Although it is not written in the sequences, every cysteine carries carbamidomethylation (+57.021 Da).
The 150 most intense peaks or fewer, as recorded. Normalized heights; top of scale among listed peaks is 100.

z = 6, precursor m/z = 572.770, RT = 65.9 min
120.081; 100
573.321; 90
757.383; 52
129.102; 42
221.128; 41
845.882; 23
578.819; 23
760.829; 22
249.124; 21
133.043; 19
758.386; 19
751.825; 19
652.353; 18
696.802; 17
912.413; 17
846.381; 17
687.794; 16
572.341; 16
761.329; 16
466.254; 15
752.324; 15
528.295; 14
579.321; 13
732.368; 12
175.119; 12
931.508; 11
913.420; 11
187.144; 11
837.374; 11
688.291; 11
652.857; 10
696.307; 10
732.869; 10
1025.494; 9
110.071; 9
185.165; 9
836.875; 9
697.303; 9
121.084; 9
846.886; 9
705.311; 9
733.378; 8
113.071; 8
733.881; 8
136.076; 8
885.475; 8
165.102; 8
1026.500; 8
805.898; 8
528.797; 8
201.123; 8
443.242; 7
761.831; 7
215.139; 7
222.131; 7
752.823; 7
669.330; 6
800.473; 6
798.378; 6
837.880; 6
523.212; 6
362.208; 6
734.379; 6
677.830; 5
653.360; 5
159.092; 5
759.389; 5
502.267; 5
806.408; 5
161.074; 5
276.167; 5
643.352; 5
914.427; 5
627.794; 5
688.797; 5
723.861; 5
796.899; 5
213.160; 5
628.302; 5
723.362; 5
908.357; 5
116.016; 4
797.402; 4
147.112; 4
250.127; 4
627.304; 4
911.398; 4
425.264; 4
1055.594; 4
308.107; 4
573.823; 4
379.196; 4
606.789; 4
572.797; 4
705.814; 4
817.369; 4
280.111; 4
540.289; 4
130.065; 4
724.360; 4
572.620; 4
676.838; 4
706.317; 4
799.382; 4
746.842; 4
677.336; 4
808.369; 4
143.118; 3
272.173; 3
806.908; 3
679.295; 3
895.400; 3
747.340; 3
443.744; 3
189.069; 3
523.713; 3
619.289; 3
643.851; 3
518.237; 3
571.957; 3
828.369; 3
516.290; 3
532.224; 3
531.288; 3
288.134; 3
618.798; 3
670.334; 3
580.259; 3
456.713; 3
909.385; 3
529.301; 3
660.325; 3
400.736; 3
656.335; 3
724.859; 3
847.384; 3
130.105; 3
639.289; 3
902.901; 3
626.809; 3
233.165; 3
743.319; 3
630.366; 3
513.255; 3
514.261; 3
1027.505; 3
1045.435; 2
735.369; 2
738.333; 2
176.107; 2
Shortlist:
  EGSSHNWQHITDQIGMFCFTGLKPEQVER (99%)
Formula: C149H223N43O47S2
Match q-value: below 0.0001
Measured neutral mass: 3430.576 Da
Peak assignments: y1 175.119, y4 531.288, y5 660.325, y6 757.383, y6^2 379.196, y7 885.475, y7^2 443.242, y9 1055.594, y9^2 528.295, y10^2 578.819, y11^2 652.353, y12^2 732.368, y13^2 805.898, b9^2 532.224, b11^2 639.289, b12^2 696.802, b13^2 760.829, b14^2 817.369, b15^2 845.882, b16^2 911.398, y11-H2O^2 643.352, y12-H2O^2 723.362, y12-NH3^2 723.861, y13-H2O^2 796.899, b8-H2O 908.357, b9-H2O 1045.435, b9-H2O^2 523.212, b12-H2O^2 687.794, b13-H2O^2 751.825, b14-H2O^2 808.369, b15-H2O^2 836.875, b15-NH3^2 837.374, b16-NH3^2 902.901, GM-CO internal 161.074, IT-CO internal 187.144, GM internal 189.069, IT internal 215.139, FT-CO internal 221.128, FT internal 249.124, FC-CO internal 280.111, FC internal 308.107, imm(H) 110.071, imm(F) 120.081, imm(C(cam)) 133.043, imm(W) 159.092, imm(F) 13C 121.084, FT-CO internal 13C 222.131, FT internal 13C 250.127, y7^2 13C 443.744, b9-H2O^2 13C 523.713, y9^2 13C 528.797, y9^2 13C2 529.301, y10^2 13C 579.321, y11-H2O^2 13C 643.851, y11^2 13C 652.857, y11^2 13C2 653.360, b12-H2O^2 13C 688.291, b12-H2O^2 13C2 688.797, b12^2 13C 697.303, y12-NH3^2 13C 724.360, y12-NH3^2 13C2 724.859, y12^2 13C 732.869, b13-H2O^2 13C 752.324, b13-H2O^2 13C2 752.823, y6 13C 758.386, y6 13C2 759.389, b13^2 13C 761.329, b13^2 13C2 761.831, y13-H2O^2 13C 797.402, b15-NH3^2 13C 837.880, b15^2 13C 846.381, b15^2 13C2 846.886, b15^2 13C3 847.384

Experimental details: The study covers Homo sapiens and Mus musculus. Recorded for this sample: strain: C57BL/6; material: cerebellum; genotype: Sacs knockout; extract: whole tissue lysate (8 M urea); method: Orbitrap Exploris 480. Enzyme: trypsin. Peptides were fragmented with HCD.